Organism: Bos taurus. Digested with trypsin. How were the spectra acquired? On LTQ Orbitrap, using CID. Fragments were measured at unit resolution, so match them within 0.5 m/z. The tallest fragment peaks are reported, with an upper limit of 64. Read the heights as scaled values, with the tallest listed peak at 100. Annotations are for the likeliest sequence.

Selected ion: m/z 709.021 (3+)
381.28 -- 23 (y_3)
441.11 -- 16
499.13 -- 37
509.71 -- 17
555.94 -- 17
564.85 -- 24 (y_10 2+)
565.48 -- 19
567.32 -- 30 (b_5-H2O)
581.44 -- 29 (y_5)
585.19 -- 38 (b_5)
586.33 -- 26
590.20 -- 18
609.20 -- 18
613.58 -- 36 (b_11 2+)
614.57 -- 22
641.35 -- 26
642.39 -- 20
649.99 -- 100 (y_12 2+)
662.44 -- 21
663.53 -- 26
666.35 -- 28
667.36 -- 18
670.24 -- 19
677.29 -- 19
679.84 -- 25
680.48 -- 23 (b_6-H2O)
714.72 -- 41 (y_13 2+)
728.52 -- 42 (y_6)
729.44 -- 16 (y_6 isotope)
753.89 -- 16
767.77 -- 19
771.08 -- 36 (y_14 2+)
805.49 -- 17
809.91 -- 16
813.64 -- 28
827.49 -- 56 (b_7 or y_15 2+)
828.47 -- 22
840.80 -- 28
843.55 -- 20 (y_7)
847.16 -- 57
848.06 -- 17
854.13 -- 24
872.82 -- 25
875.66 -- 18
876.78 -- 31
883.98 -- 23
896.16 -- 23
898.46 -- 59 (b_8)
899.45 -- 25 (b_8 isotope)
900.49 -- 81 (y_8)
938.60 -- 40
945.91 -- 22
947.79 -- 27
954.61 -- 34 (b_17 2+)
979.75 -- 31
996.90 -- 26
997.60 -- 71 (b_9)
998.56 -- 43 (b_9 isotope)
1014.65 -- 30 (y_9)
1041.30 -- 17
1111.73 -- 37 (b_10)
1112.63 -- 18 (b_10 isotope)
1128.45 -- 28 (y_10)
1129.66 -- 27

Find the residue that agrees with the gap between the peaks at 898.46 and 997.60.
The step is 99.14; valine (V) has residue mass 99.07 and matches it.

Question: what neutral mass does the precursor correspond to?
Taking the proton mass 1.00728 off the m/z and then multiplying by 3 gives 2124.041 Da.

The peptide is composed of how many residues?
Residues: 19.

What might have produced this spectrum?
ITEQLIEAVNNGDFEAYAK
P(correct): 0.99

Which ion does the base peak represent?
The annotation at m/z 649.99 is y_12 2+, which stands for the last 12 residues (AVNNGDFEAYAK), charge 2+.